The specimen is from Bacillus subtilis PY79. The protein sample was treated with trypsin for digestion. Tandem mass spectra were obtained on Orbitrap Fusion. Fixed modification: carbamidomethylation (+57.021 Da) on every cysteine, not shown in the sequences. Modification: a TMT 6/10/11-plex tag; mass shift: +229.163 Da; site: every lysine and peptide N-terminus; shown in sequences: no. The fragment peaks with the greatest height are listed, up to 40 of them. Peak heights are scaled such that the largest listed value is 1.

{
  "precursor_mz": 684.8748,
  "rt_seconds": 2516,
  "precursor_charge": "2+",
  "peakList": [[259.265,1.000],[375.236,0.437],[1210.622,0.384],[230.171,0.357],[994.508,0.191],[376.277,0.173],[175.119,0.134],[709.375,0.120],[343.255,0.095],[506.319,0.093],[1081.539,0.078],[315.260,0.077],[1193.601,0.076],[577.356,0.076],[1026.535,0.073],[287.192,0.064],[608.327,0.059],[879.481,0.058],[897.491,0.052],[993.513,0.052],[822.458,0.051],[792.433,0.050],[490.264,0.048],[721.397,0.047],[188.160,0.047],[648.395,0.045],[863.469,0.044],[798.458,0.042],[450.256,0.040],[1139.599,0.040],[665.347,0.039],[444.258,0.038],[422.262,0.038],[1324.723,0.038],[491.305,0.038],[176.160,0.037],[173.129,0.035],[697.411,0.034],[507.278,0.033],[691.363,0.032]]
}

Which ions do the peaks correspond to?
175.119 y1, 230.171 intact tag, 287.192 b1, 375.236 y3, 422.262 a2, 450.256 b2, 490.264 y4, 507.278 b3, 608.327 b4, 691.363 b5-H2O, 709.375 b5, 822.458 b6, 879.481 b7, 994.508 b8, 1081.539 b9

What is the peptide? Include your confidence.
* GYGTTLGN(deam)SLR	0.90

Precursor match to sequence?
theoretical_mz=684.8697; error=+7.5 ppm.